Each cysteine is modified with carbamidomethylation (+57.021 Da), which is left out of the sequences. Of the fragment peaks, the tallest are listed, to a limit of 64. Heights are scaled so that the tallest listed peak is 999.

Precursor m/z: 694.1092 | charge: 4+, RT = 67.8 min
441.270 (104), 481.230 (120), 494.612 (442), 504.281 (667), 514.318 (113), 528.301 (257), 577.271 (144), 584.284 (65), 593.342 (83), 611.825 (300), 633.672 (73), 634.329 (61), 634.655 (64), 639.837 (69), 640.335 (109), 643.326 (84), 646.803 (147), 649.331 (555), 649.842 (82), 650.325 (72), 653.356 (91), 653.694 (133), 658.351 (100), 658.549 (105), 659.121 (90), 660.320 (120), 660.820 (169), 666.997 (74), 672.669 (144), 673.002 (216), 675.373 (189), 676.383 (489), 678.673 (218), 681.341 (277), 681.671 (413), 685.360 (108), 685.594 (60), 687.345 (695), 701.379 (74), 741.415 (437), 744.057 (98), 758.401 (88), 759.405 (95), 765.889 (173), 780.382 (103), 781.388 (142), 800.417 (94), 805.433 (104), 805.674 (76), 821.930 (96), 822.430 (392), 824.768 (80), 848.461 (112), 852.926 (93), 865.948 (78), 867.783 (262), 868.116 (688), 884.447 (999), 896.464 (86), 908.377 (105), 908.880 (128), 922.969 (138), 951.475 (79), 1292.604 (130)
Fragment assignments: y5 at 593.342, y13++ at 741.415, y13+++ at 494.612, y17+++ at 653.694, y20+++ +EAA at 744.057, y22+++ +EL at 824.768, y23+++ +E at 867.783, b12 at 1292.604, b12++ at 646.803, y23+++ 13C at 868.116
ID: TAEELEAAKADYPPVRPVQDSLARF (prob. 0.85)
PTMs: none; Elemental formula: C123H193N33O40; Theoretical neutral mass: 2772.4083 Da; Mass error: -0.2 ppm; Share of listed intensity explained: 20%; Protein: Uncharacterized protein (CHLRE_12g492350v5, A0A2K3D1X5); Taxon: Chlamydomonas reinhardtii; Observed mass: 2772.408 Da; Order not shown by the fragments: T1-A2, E4-L5, E6-A8, K9-Y12, P13-D20, S21-F25

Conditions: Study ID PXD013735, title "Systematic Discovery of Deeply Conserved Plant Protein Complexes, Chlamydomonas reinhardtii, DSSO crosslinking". The sample under study is from Chlamydomonas reinhardtii. Sample conditions: run type: fraction series; strain: UTEX 90; material: whole-cell native extract; treatment: DSSO crosslinking (0.5 mM, 1 hour); extract: size exclusion chromatography fraction of native extract; fraction: SEC fraction 15. The digestion used chymotrypsin. Which instrument and fragmentation? Orbitrap Fusion Lumos and CID.